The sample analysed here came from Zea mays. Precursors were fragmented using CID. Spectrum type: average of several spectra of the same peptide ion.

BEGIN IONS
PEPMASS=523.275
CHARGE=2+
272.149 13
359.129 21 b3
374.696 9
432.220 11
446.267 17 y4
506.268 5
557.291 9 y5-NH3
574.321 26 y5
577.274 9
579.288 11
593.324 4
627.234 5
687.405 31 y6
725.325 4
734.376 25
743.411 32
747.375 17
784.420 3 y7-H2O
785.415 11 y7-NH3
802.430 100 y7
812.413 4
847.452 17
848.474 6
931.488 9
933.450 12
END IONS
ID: GWDLQGLTR
How sure: 99%
Also possible: -
Mods: none | Formula: C46H72N14O14 | Monoisotopic mass: 1044.5352 Da | Backbone bonds with an ion: 4 of 8